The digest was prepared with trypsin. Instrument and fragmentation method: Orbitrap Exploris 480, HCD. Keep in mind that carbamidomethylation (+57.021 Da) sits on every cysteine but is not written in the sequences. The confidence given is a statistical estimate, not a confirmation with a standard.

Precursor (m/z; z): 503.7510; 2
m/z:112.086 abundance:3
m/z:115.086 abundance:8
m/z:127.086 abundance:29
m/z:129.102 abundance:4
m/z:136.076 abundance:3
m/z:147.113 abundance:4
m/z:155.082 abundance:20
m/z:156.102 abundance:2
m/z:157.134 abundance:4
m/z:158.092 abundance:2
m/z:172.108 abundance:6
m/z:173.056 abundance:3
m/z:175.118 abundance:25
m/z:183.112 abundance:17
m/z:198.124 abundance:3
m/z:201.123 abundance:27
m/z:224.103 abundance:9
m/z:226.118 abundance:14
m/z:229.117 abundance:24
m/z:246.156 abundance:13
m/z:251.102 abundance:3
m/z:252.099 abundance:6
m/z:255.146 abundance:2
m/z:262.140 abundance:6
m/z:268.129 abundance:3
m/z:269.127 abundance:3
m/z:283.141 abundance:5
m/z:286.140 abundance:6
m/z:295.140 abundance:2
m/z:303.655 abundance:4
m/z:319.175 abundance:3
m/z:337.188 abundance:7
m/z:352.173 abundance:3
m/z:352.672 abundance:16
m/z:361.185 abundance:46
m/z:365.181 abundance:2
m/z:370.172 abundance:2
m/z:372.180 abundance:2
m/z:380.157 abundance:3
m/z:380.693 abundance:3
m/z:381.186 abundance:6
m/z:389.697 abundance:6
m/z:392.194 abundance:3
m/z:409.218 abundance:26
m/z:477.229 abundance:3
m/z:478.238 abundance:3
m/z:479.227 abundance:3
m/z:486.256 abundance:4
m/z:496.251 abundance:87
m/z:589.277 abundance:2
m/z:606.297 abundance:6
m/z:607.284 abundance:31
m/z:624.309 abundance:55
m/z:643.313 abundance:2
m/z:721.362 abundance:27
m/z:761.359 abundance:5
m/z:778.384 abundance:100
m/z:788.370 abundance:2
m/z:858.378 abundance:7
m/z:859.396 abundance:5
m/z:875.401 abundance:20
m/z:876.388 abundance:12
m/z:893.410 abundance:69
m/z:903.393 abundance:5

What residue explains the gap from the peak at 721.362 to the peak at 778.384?
Measured gap 57.022 versus residue mass 57.021: a match to glycine (G).

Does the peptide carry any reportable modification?
The answer is no.

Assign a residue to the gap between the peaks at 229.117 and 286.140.
The peaks are 57.023 apart, matching glycine (G) with residue mass 57.021.

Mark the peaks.
y1: 175.12
y2: 246.16
y3: 409.22
y4: 496.25
y5: 624.31
y6: 721.36
y6^2: 361.19
y7: 778.38
y7^2: 389.70
y8: 893.41
b2: 229.12
b3: 286.14
y1-NH3: 158.09
y3-NH3: 392.19
y4-H2O: 478.24
y4-NH3: 479.23
y5-H2O: 606.30
y5-NH3: 607.28
y5-H2O^2: 303.66
y6-NH3^2: 352.67
y7-H2O^2: 380.69
y7-NH3^2: 381.19
y8-H2O: 875.40
y8-NH3: 876.39
b3-H2O: 268.13
b4-H2O: 365.18
a2: 201.12
internal GP-CO: 127.09
internal GP: 155.08
internal DG: 173.06
internal PQ-CO: 198.12
internal PQ: 226.12
internal SY: 251.10
internal GPQ: 283.14
internal GPQS: 370.17
imm R-NH3: 112.09
imm Y: 136.08

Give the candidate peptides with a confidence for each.
LDGPQSYAR
Est. probability: 0.99

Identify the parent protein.
Substrate-binding region of ABC-type glycine betaine transport system: QATfamily (Rmet_0800, Q1LQ90), residues 116 to 124.

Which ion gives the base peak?
m/z 778.384 is labelled y7, which refers to the last 7 residues (GPQSYAR), charge 1+.

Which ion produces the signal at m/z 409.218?
What appears at m/z 409.218 is y3, namely the last 3 residues (YAR), charge 1+.

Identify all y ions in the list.
y1, y2, y3, y4, y5, y6, y7 and y8.